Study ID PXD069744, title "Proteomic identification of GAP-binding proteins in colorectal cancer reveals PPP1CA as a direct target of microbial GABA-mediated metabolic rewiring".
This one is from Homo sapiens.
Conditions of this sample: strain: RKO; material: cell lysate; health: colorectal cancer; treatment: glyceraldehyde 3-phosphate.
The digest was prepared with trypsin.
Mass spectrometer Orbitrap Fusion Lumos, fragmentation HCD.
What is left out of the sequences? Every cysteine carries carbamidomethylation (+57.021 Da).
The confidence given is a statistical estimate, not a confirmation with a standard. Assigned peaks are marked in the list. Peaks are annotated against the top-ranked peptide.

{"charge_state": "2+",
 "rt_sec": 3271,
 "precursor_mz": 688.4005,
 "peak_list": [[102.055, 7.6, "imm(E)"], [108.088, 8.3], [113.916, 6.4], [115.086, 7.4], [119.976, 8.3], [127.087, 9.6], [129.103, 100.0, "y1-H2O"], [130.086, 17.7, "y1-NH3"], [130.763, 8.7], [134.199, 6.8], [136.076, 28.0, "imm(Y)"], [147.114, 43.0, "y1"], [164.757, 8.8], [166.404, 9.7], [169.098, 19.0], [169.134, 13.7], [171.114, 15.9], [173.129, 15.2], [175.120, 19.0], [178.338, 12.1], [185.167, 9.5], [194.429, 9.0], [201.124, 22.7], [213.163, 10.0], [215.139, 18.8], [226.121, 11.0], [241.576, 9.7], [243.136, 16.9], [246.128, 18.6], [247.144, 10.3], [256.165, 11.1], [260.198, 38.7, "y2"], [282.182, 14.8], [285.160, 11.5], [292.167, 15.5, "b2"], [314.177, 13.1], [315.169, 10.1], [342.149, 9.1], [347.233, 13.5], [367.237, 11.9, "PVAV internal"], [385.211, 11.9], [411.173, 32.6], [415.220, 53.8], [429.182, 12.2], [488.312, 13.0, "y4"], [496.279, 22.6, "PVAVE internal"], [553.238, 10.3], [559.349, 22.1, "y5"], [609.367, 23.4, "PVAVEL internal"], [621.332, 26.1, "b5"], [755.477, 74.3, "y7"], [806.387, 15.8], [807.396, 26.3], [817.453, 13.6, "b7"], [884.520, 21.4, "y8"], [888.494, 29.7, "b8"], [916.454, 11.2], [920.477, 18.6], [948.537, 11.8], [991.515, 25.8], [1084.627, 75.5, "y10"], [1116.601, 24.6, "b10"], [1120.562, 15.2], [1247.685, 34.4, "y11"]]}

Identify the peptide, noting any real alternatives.
KYSLEPVAVELK [confident]

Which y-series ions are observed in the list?
y1, y2, y4, y5, y7, y8, y10 and y11.

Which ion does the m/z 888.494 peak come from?
mz=888.494; ion=b8; description=the first 8 residues (KYSLEPVA), charge 1+

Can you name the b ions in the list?
b2, b5, b7, b8 and b10.

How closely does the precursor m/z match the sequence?
The deviation from the calculated m/z of 688.3952 is +7.7 ppm.